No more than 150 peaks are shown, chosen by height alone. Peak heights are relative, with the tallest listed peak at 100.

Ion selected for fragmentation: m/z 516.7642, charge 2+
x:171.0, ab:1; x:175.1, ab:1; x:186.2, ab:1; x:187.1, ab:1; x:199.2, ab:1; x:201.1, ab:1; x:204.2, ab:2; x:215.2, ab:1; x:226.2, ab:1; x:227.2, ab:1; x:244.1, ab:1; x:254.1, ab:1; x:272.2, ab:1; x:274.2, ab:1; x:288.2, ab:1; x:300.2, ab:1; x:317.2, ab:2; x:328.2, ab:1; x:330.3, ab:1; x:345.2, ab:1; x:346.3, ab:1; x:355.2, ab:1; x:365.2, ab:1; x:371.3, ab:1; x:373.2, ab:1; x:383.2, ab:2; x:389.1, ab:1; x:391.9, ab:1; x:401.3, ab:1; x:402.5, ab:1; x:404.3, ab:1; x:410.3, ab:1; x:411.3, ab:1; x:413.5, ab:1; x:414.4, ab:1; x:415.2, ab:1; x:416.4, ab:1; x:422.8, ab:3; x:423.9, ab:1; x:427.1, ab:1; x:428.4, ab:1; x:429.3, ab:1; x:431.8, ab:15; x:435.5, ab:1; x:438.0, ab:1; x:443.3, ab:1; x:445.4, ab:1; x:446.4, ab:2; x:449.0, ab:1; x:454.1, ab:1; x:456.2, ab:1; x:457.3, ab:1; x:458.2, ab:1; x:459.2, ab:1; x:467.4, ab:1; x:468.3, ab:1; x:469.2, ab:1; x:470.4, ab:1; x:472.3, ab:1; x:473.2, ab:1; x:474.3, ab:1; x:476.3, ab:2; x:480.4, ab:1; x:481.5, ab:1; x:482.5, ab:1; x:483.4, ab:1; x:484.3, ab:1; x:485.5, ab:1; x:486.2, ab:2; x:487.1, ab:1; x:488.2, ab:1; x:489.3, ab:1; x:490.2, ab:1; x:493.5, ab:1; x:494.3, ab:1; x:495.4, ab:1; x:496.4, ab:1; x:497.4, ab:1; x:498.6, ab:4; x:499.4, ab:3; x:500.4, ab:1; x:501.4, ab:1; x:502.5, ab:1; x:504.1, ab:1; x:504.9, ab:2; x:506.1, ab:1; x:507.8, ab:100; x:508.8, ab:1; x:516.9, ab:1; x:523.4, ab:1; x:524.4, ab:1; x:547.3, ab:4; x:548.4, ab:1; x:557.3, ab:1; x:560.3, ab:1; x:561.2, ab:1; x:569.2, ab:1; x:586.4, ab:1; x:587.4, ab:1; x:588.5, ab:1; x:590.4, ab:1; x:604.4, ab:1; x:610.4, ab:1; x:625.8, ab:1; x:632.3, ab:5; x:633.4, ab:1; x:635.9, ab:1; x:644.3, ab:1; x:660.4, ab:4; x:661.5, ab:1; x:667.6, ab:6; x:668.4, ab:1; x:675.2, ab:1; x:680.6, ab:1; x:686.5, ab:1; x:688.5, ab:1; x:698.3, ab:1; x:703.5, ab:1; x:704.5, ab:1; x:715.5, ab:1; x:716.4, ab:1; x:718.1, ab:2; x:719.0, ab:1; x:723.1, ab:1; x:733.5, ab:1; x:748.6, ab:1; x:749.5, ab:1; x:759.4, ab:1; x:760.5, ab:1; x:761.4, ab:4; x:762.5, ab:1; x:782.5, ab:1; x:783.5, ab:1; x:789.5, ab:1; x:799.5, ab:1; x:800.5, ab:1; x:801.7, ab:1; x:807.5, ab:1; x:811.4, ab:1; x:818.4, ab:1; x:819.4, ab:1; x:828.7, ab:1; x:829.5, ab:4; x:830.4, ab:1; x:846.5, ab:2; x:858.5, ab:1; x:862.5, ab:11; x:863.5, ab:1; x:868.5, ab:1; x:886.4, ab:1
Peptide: GLTEDAEIGK - 0.99
PTMs: none | Monoisotopic mass: 1031.5135 Da | Precursor mass error: +0.3 ppm | Explained intensity: 60% | Residues the ladder does not order: G1-L2, D5-E7, G9-K10
Fragment annotation: 317.2: y3 | 422.8: y8-H2O++ | 431.8: y8++ | 507.8: precursor-H2O++ | 632.3: y6 | 633.4: y6 iso1 | 761.4: y7 | 762.5: y7 iso1 | 829.5: b8 | 830.4: b8 iso1 | 862.5: y8 | 863.5: y8 iso1

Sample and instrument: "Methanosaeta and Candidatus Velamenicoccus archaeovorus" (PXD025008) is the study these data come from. Recorded for this sample: run type: fraction series; organism: Methanosaeta and Candidatus Velamenicoccus archaeovorus (enrichment culture); material: cells; medium: methanogenic medium with limonene as carbon source; fraction: gel slice 02. The peptides result from digestion with trypsin. The peptide ions were fragmented by CID; the mass spectrometer was LTQ Orbitrap Velos. Expect fragment mass errors of up to 0.5 m/z.